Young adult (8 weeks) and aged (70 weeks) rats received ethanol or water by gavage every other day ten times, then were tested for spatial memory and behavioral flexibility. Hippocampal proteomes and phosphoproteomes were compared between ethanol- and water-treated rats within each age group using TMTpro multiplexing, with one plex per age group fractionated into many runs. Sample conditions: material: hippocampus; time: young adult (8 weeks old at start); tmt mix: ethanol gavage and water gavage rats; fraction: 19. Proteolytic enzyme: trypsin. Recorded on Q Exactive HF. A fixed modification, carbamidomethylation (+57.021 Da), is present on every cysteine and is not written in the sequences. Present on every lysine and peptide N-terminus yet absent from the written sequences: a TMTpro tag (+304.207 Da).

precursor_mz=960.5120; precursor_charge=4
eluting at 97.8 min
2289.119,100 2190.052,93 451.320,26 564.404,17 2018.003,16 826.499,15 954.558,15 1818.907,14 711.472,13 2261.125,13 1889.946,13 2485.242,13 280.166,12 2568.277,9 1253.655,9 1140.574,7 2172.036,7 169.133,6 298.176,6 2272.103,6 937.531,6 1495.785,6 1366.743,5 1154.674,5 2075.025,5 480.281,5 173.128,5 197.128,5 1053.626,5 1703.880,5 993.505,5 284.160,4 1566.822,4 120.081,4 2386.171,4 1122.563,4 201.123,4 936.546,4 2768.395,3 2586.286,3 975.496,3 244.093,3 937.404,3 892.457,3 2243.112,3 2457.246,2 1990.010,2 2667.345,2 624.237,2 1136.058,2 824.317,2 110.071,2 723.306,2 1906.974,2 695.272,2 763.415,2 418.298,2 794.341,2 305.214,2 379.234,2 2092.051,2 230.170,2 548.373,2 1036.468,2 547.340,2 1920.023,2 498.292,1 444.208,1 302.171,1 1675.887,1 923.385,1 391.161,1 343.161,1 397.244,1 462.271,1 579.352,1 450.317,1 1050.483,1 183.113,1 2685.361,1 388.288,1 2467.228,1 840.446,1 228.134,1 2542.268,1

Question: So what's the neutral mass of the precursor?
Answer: Multiplying (m/z − 1.00728) by 4 gives a neutral mass of 3838.019 Da.

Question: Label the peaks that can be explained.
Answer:
* 2289.12 = b18
* 2190.05 = b17
* 451.32 = y1
* 564.40 = y2
* 2018.00 = b15
* 826.50 = y4
* 954.56 = y5
* 1818.91 = b13
* 711.47 = y3
* 2261.13 = a18
* 1889.95 = b14
* 2485.24 = b20
* 280.17 = int PVT-H2O
* 2568.28 = b21-H2O
* 1253.66 = b8
* 1140.57 = b7
* 2172.04 = b17-H2O
* 169.13 = int VP-CO
* 298.18 = int PVT
* 2272.10 = b18-NH3
* 937.53 = y5-NH3
* 1495.79 = b10
* 1366.74 = b9
* 1154.67 = y7
* 2075.03 = b16
* 173.13 = int VT-CO
* 197.13 = int VP
* 1053.63 = y6
* 1703.88 = b12
* 993.51 = b6
* 284.16 = int TVT-H2O
* 1566.82 = b11
* 120.08 = imm F
* 2386.17 = b19
* 1122.56 = b7-H2O
* 201.12 = int VT
* 936.55 = y5-H2O
* 2768.40 = b23-H2O
* 2586.29 = b21
* 975.50 = b6-H2O
* 244.09 = int QD
* 892.46 = b5
* 2457.25 = a20
* 1990.01 = a15
* 2667.35 = b22-H2O
* 1136.06 = b18-H2O²⁺
* 110.07 = imm H
* 763.42 = b4
* 418.30 = b1
* 305.21 = whole tag
* 547.34 = b2
* 1920.02 = parent²⁺
* 498.29 = int PVTVT
* 444.21 = int TVQD
* 302.17 = int TVT
* 1675.89 = a12
* 391.16 = int QDF
* 343.16 = int VQD
* 397.24 = int VPVT
* 183.11 = int VT-H2O
* 2685.36 = b22
* 2467.23 = b20-H2O
* 228.13 = int VQ

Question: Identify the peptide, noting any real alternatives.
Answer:
1. LESEETFILEAHDAQGDVPVTVTVQDFLK: 99%

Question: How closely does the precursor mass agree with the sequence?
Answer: Since the calculated m/z is 960.5116, the error works out to +0.4 ppm.